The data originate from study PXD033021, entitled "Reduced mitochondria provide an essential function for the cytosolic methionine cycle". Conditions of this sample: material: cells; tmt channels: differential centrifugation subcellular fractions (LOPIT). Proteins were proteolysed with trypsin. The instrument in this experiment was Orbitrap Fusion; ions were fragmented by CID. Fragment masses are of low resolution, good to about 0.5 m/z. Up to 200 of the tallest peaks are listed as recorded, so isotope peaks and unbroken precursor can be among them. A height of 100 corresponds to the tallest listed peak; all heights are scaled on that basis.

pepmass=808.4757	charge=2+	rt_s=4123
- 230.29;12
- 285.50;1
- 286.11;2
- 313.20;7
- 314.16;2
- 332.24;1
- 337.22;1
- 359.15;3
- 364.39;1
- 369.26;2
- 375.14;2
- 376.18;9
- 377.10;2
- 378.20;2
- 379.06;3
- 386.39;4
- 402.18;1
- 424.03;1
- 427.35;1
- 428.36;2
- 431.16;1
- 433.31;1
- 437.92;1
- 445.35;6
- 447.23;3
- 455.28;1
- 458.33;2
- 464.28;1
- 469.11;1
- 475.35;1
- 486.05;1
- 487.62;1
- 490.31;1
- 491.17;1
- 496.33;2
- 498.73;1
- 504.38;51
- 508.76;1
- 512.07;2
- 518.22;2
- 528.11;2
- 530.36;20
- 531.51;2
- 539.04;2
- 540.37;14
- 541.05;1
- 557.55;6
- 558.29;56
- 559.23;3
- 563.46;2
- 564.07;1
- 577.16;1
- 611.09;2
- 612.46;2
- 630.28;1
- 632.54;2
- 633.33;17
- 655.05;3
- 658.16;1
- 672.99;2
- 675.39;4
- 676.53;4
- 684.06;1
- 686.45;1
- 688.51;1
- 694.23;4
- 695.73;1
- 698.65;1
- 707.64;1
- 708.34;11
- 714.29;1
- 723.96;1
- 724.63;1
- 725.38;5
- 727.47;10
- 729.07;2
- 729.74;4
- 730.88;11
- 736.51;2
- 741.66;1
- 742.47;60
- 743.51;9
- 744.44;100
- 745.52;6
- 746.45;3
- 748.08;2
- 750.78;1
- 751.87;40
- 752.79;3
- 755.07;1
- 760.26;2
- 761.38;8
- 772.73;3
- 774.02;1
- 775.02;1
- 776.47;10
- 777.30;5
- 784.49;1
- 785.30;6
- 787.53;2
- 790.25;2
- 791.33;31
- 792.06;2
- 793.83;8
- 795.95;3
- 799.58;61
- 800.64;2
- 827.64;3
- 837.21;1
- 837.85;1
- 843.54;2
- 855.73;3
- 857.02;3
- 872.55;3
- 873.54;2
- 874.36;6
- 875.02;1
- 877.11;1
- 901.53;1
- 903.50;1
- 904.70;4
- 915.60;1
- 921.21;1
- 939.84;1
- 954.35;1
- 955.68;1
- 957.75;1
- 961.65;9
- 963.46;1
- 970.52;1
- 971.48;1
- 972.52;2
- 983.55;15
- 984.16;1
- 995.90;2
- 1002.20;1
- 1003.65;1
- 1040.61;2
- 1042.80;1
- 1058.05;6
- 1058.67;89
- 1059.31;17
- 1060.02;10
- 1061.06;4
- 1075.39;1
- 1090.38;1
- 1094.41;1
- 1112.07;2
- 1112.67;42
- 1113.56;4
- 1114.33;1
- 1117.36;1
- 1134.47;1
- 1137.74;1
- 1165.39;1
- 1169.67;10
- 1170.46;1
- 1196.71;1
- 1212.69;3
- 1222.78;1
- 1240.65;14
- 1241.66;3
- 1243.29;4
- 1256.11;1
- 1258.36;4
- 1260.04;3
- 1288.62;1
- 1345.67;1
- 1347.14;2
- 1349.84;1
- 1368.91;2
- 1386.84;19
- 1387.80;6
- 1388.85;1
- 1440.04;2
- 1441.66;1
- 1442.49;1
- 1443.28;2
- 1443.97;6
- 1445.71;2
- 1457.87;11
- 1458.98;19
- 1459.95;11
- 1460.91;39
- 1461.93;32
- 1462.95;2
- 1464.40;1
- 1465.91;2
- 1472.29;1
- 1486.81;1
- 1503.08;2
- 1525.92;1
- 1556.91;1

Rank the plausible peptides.
[+42.0106]-ASK[+229.1629]PSLQEGAK[+229.1629]
Chance of being right: 99%

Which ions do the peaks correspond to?
376.18 y1, 377.10 y1 iso1, 447.23 y2, 504.38 y3, 530.36 a3, 540.37 b3-H2O, 558.29 b3, 559.23 b3 iso1, 633.33 y4, 708.34 y9^2+, 725.38 b5-NH3, 742.47 b5, 743.51 b5 iso1, 744.44 y5-NH3, 745.52 y5-NH3 iso1, 751.87 y10^2+, 761.38 y5, 799.58 parent-H2O^2+, 961.65 y7, 983.55 b7, 1058.67 y8, 1112.67 b8, 1113.56 b8 iso1, 1169.67 b9, 1212.69 a10, 1240.65 b10, 1241.66 b10 iso1

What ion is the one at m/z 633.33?
Ion: y4. m/z: 633.33. Corresponds to the last 4 residues (EGAK), charge 1+.